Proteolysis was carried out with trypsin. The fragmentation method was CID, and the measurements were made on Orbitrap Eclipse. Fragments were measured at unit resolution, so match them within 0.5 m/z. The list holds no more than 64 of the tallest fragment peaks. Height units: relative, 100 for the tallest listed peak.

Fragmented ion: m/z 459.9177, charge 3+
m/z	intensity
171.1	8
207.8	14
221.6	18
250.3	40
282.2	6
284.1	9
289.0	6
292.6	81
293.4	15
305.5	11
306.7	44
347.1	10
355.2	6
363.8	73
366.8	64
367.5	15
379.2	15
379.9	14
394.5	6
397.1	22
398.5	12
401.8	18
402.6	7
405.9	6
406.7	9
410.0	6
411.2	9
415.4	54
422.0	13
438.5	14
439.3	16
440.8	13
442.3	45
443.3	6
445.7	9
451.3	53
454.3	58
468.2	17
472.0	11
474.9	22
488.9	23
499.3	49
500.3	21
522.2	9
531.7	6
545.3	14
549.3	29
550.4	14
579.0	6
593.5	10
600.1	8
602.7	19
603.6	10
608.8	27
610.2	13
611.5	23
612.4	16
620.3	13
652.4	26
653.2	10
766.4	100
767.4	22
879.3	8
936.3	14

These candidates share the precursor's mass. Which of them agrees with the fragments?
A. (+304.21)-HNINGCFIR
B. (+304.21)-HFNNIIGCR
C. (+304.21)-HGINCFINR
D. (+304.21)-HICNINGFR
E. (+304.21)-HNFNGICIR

C
Per candidate, the matched b and y ions number 7 for A, 6 for B, 18 for C, 7 for D and 5 for E.

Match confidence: near certain
Annotated peaks:
m/z 221.6: b1++
m/z 250.3: b2++
m/z 289.0: y2+
m/z 306.7: b3++
m/z 363.8: b4++
m/z 415.4: b5++
m/z 442.3: b1+
m/z 443.3: b1+ isotope
m/z 488.9: b6++
m/z 499.3: b2+
m/z 500.3: b2+ isotope
m/z 545.3: b7++
m/z 549.3: y4+
m/z 550.4: y4+ isotope
m/z 652.4: y5+
m/z 653.2: y5+ isotope
m/z 766.4: y6+
m/z 767.4: y6+ isotope
m/z 879.3: y7+